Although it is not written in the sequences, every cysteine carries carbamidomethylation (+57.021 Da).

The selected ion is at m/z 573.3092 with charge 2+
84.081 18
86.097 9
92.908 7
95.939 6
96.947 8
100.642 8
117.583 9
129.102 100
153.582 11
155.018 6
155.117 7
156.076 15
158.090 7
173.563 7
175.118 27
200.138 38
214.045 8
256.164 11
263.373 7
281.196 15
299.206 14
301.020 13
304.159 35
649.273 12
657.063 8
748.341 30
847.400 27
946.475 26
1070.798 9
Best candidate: AKVVVETDER
ID confidence: 0.99
Competing matches: nothing close
Theoretical neutral mass: 1144.6088 Da
Mass error: -4.3 ppm
Backbone bonds with an ion: 6 of 9
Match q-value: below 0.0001
From protein: DNA gyrase subunit A (gyrA, A0A0K2G694)
Species: Nitrospira moscoviensis
Order taken from the database: A1-K2, E6-D8
Annotated peaks:
ion	m/z
y1	175.118
y2	304.159
y5	649.273
y6	748.341
y7	847.400
y8	946.475
b2	200.138
b3	299.206
y1-NH3	158.090
b3-H2O	281.196
Imm-K-NH3	84.081

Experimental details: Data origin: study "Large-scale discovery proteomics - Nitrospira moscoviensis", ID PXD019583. The sample was prepared from Nitrospira moscoviensis. Experimental condition: run type: fraction series; strain: M-1; genome: NZ_CP011801.1; material: cells; medium: NOB mineral salts medium with nitrite; setting: membrane bioreactor, steady state; extract: soluble protein fraction, high pH reversed-phase fractionated; fraction: high pH fraction 8. The digesting enzyme was trypsin. Instrument = Q Exactive.